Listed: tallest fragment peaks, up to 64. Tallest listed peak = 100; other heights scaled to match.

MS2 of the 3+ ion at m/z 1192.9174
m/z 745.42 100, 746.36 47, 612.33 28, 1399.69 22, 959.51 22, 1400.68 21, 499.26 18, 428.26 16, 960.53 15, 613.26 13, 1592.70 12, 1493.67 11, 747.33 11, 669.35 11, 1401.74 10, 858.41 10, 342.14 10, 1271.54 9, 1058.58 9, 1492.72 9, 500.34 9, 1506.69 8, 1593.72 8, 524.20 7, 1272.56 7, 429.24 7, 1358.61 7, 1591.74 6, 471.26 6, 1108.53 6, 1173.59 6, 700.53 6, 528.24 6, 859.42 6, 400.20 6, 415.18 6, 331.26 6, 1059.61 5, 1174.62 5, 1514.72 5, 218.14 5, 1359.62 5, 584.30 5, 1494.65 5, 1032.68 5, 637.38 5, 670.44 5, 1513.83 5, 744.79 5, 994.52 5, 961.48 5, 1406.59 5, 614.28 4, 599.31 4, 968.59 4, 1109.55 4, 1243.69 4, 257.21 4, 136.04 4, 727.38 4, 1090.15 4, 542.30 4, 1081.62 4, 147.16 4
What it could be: {"RGWVLGPNNNYSFSSQQQNPEDVTIPSTELAK": "confident, 99%"}
Modified residues: none; Formula: C156H238N44O53; Matched intensity: 73%; Cleavages seen: 21 of 31; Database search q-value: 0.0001; Order taken from the database: R1-W3, F13-S14, S15-Q17, P20-E21, P26-E29
Assigned peaks: 147.16 -> y1 +K; 218.14 -> y2 +A; 331.26 -> y3 +L; 745.42 -> y7; 858.41 -> y8 +I; 959.51 -> y9 +T; 1058.58 -> y10 +V; 1173.59 -> y11 +D; 1399.69 -> y13 +PE; 700.53 -> y13++; 1513.83 -> y14 +N; 1406.59 -> y25++; 400.20 -> b3 +RGW; 499.26 -> b4 +V; 612.33 -> b5 +L; 669.35 -> b6 +G; 994.52 -> b9 +PNN; 1108.53 -> b10 +N; 1271.54 -> b11 +Y; 1358.61 -> b12 +S; 1592.70 -> b14 +FS; 968.59 -> b17++ +SQQ; 1032.68 -> b18++ +Q; 727.38 -> y7-H2O; 584.30 -> a5; 136.04 -> Imm-Y; 613.26 -> b5 isotope; 670.44 -> b6 isotope; 746.36 -> y7 isotope; 859.42 -> y8 isotope; 960.53 -> y9 isotope; 1059.61 -> y10 isotope; 1109.55 -> b10 isotope; 1174.62 -> y11 isotope; 1272.56 -> b11 isotope; 1359.62 -> b12 isotope; 1400.68 -> y13 isotope; 1514.72 -> y14 isotope; 1593.72 -> b14 isotope

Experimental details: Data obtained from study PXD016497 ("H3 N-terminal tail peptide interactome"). The analysed material came from Xenopus laevis. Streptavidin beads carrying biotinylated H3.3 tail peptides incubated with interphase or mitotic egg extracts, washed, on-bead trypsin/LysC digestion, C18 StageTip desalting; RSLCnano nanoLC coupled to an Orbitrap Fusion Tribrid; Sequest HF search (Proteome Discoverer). Conditions of this sample: material: egg extract; extract: biotinylated H3.3 N-terminal tail peptide pull-down, streptavidin beads. Protease for the digest: trypsin. Precursor fragmentation: HCD. Low-resolution MS/MS; allow 0.5 m/z on fragment masses.